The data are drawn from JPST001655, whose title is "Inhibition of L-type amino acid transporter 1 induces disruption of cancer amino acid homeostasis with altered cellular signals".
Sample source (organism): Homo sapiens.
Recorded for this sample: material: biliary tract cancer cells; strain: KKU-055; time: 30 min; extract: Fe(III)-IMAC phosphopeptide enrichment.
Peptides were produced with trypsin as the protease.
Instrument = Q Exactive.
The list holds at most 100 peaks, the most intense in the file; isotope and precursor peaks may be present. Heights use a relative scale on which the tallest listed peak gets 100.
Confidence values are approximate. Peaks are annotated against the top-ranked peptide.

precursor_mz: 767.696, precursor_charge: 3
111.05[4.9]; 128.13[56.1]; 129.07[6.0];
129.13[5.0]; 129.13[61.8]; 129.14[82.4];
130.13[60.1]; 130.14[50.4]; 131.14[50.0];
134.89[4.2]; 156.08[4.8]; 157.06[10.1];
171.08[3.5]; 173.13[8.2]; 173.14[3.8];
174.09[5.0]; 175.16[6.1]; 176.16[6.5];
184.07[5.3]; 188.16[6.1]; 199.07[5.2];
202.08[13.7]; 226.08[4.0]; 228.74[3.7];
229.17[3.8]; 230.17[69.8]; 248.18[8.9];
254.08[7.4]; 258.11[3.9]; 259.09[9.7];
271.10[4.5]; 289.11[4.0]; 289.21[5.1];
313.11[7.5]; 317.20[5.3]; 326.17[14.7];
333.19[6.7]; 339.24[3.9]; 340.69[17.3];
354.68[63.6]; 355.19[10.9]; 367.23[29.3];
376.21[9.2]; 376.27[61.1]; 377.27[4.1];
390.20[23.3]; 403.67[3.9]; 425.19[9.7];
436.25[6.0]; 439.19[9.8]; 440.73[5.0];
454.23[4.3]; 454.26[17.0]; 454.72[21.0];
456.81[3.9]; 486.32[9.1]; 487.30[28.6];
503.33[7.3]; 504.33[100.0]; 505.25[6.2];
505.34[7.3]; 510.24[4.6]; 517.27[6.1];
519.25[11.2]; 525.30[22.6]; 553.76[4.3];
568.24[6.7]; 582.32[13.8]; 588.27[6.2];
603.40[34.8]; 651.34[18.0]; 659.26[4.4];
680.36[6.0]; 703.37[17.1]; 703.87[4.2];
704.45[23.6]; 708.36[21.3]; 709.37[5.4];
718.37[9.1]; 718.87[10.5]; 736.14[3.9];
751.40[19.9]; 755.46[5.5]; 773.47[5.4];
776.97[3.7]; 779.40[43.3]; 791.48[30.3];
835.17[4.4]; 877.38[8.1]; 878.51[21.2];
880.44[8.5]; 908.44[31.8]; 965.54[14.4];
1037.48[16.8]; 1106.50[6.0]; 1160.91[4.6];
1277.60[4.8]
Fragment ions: y1 at 376.27, y2 at 504.33, y3 at 603.40, y4 at 704.45, y5 at 791.48, y6 at 878.51, y7 at 965.54, b1 at 367.23, b2 at 454.26, b3 at 525.30, b4 at 582.32, b6++ at 403.67, b7 at 877.38, b7++ at 439.19, b9++ at 568.24, y2-H2O at 486.32, y2-NH3 at 487.30, y5-H2O at 773.47, b2-H2O at 436.25, b5-H3PO4 at 651.34, b5-H3PO4++ at 326.17, b6-H3PO4 at 708.36, b6-H3PO4++ at 354.68, b7-H3PO4 at 779.40, b7-H3PO4++ at 390.20, b8-H3PO4 at 908.44, b8-H3PO4++ at 454.72, b9-H3PO4 at 1037.48, b9-H3PO4++ at 519.25, a1 at 339.24, internal AG at 129.07, internal SN-CO at 174.09, internal SN-H2O at 184.07, internal SN at 202.08, internal GAE at 258.11, internal EE at 259.09, internal SNS-H2O at 271.10, internal SNS at 289.11, tag ion at 230.17, tag reporter at 128.13, tag reporter at 129.13, tag reporter at 129.13, tag reporter at 129.14, tag reporter at 130.13, tag reporter at 130.14, tag reporter at 131.14, b6-H3PO4++ 13C at 355.19, y1 13C at 377.27, y2 13C at 505.34
Suggested sequence: (+229.16)-HSAGS(+79.97)GAEESNSSSTVQK(+229.16)
Conf.: high
Theoretical neutral mass: 2300.0687 Da | Intensity explained: 79% | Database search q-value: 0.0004 | Residues the ladder does not order: S5-G6, S10-N11